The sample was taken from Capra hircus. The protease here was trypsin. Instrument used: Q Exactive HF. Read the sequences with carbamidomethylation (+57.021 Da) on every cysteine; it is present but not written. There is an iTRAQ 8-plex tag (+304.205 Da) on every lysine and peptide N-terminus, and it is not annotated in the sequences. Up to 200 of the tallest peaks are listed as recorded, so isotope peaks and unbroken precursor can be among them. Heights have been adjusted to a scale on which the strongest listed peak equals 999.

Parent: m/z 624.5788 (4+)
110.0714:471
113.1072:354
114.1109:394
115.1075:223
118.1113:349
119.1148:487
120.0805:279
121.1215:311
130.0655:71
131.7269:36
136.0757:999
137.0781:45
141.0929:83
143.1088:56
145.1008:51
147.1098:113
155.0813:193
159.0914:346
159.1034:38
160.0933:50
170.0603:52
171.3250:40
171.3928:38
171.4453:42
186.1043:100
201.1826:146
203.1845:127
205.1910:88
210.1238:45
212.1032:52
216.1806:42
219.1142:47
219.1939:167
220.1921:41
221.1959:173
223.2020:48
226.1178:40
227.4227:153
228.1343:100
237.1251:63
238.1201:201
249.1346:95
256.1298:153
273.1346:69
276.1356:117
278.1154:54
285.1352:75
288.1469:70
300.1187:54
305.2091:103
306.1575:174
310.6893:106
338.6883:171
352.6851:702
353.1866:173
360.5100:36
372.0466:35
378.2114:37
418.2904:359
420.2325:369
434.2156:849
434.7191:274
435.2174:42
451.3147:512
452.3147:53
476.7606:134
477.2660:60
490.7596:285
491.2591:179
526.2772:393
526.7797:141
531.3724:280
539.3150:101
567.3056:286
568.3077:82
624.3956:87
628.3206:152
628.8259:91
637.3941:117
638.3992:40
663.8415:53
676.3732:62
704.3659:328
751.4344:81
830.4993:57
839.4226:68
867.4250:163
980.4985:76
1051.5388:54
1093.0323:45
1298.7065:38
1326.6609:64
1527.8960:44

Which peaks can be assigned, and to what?
451.3147 y1 +K, 637.3941 y2 +W, 751.4344 y3 +N, 420.2325 b1 +D, 567.3056 b2 +F, 704.3659 b3 +H, 352.6851 b3^2, 867.4250 b4 +Y, 434.2156 b4^2, 980.4985 b5 +I, 490.7596 b5^2, 1051.5388 b6 +A, 526.2772 b6^2, 628.3206 b8^2 +FG, 1326.6609 b9 +A, 663.8415 b9^2, 310.6893 y2-NH3^2, 539.3150 a2, 676.3732 a3, 155.0813 int. PG, 226.1178 int. GAP, 256.1298 int. PGT, 285.1352 int. FH, 110.0714 imm(H), 136.0757 imm(Y), 159.0914 imm(W), 305.2091 tag ion, 113.1072 tag reporter, 114.1109 tag reporter, 115.1075 tag reporter, 118.1113 tag reporter, 119.1148 tag reporter, 121.1215 tag reporter, 137.0781 imm(Y) M+1, 160.0933 imm(W) M+1, 353.1866 b3^2 M+1, 434.7191 b4^2 M+1, 435.2174 b4^2 M+2, 452.3147 y1 M+1, 491.2591 b5^2 M+1, 526.7797 b6^2 M+1, 568.3077 b2 M+1, 628.8259 b8^2 M+1, 638.3992 y2 M+1

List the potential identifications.
- DFHYIAFGAPGTYNWK	confident

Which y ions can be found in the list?
y1, y2 and y3.

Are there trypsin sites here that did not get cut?
No missed sites.

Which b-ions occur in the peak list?
b1, b2, b3, b4, b5, b6, b8 and b9.